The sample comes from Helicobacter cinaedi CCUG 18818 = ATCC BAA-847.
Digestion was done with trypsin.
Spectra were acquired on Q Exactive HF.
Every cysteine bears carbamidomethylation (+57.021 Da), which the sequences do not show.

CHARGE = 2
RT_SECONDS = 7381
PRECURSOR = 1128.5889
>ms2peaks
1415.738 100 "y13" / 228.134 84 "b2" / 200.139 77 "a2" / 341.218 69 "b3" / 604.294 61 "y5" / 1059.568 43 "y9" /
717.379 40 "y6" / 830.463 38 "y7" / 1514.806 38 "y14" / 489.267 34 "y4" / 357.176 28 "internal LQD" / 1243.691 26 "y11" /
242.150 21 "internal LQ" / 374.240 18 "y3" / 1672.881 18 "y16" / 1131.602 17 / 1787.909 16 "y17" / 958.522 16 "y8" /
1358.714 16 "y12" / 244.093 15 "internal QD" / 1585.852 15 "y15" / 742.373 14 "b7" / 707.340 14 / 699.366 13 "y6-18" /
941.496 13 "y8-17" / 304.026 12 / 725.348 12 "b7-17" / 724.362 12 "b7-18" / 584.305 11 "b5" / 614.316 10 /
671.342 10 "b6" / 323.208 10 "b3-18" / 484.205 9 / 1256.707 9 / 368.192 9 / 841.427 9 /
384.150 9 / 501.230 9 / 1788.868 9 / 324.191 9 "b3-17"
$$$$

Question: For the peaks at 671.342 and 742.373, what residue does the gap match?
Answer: The gap equals 71.031 and corresponds to alanine (A), which has a residue mass of 71.037.

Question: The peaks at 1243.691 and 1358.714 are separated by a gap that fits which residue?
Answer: The spacing of 115.023 matches aspartate (D), whose residue mass is 115.027.

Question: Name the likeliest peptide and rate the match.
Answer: {"NLLQDSAVGDIATQLIDDNIK": "99%"}

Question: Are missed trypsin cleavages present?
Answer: Zero.

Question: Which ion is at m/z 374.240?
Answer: The m/z 374.240 peak is y3, meaning the last 3 residues (NIK), charge 1+.

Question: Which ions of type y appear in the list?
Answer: y3, y4, y5, y6, y7, y8, y9, y11, y12, y13, y14, y15, y16 and y17.